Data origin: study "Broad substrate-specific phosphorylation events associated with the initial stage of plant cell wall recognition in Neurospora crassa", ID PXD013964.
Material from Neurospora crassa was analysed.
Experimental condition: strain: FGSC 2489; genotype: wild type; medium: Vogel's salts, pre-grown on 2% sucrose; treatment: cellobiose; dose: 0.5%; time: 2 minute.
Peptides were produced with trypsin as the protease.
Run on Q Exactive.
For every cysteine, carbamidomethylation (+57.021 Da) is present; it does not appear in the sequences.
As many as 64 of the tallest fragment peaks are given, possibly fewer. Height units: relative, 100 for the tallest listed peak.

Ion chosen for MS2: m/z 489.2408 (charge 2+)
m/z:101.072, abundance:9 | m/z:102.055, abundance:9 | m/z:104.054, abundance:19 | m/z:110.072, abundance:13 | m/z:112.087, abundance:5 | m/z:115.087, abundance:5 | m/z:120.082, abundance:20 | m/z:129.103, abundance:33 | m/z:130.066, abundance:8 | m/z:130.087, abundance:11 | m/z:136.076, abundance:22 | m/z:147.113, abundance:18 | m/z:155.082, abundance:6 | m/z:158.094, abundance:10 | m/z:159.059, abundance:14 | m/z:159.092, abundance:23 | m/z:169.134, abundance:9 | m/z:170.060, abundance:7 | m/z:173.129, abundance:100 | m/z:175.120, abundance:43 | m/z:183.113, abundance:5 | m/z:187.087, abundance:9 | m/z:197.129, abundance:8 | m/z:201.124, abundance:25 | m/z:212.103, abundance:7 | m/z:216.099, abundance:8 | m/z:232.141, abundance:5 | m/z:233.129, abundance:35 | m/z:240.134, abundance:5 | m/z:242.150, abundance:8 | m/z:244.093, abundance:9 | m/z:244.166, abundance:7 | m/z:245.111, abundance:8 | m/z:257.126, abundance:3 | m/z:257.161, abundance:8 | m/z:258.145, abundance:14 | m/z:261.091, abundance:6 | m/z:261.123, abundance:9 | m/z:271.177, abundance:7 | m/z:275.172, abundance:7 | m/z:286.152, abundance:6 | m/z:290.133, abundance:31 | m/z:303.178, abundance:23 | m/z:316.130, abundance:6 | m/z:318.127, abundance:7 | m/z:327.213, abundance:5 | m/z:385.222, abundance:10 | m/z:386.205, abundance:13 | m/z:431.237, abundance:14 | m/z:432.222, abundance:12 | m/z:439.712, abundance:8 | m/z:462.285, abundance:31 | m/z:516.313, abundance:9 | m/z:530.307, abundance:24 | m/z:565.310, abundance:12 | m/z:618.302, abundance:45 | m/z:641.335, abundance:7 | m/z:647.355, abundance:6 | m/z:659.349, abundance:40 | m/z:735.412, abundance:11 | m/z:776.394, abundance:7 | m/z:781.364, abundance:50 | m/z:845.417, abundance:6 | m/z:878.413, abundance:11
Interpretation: VPYWEQR - strong, 90%
PTMs: none; Chemical formula: C46H64N12O12; Calculated mass: 976.4767 Da; Mass error: -9.8 ppm; Matched intensity: 30%; Species: Neurospora crassa; Precursor neutral mass: 976.467 Da; Order not shown by the fragments: none
Peaks accounted for:
m/z 101.07: imm Q
m/z 102.06: imm E
m/z 112.09: imm R-NH3
m/z 136.08: imm Y
m/z 158.09: y1-NH3
m/z 159.09: imm W
m/z 169.13: a2
m/z 175.12: y1
m/z 197.13: b2
m/z 286.15: y2-NH3
m/z 303.18: y2
m/z 432.22: y3
m/z 439.71: y6²⁺
m/z 618.30: y4
m/z 781.36: y5
m/z 878.41: y6